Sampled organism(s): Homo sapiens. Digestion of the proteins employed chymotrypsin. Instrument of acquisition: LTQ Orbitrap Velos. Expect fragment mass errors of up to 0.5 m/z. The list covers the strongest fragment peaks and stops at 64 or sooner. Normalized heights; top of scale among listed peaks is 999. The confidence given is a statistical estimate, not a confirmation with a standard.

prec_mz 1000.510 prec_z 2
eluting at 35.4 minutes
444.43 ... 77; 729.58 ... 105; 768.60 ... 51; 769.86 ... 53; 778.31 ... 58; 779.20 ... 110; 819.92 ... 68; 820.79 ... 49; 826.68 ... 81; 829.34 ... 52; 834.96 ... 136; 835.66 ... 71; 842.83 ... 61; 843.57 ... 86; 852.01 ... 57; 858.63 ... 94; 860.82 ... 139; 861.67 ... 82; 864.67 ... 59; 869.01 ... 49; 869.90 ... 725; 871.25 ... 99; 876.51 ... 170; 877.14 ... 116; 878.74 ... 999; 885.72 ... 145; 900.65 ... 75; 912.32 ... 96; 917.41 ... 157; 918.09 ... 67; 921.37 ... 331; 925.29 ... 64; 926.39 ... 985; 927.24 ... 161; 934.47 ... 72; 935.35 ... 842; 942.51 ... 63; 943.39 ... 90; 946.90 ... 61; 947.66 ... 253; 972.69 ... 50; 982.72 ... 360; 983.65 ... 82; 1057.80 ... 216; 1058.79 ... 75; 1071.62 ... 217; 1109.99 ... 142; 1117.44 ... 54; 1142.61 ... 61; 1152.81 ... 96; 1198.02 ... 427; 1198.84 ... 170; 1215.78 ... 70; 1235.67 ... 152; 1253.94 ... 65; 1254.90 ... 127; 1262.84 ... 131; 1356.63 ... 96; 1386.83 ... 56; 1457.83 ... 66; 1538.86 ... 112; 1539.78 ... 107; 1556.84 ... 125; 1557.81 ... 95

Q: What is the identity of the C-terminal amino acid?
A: Leucine or isoleucine, written L/I.

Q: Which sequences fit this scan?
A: TVDLNNQEEVEDAVKAIL [0.99]

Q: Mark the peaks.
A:
y4 444.43
y8 858.63
y11 1215.78
y16++ 900.65
b10 1142.61
b12 1386.83
b14 1556.84
b16++ 878.74
b17++ 935.35
y7 or y13++ 729.58
b14 13C 1557.81

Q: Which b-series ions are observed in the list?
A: b10, b12, b14, b16 and b17.

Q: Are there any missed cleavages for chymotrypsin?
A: Missed cleavage count: 1; located after L4.

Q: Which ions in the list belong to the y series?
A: y4, y8, y11 and y16.

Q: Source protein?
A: Alpha-1,6-mannosylglycoprotein 6-beta-N-acetylglucosaminyltransferase A (MGAT5, Q09328), residues 578 to 595.